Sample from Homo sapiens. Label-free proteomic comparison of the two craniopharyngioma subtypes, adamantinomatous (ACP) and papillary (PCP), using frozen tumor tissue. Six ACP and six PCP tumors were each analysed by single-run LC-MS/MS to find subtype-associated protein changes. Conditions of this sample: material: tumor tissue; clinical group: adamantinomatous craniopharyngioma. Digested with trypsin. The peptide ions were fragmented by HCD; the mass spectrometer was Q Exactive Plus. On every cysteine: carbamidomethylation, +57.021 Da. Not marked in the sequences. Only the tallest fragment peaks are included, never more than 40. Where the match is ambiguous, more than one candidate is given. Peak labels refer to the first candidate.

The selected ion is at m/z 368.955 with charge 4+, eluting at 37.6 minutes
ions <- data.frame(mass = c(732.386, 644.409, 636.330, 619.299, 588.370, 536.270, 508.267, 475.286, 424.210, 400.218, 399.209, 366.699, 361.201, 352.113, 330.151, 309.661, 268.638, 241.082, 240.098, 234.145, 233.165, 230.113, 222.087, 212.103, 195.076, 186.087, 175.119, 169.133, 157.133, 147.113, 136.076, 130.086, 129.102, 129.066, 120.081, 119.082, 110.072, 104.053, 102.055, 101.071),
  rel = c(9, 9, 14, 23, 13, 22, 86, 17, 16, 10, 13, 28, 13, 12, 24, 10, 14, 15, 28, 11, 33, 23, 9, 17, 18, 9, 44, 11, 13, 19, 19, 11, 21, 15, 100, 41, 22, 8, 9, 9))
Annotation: 175.119 y1; 399.209 y3; 536.270 y4; 268.638 y4^2+; 732.386 y6; 366.699 y6^2+; 424.210 y7^2+; 400.218 b5; 309.661 y5-NH3^2+; 636.330 y12-NH3^2+; 157.133 a2; 212.103 int(ATG-H2O); 230.113 int(ATG); 110.072 imm(H)
Rank 1: IATGGIIDPVHSHR
Confidence: 0.90
Explained intensity: 30% | Precursor neutral mass: 1471.791 Da | Specificity: one end was not made by the enzyme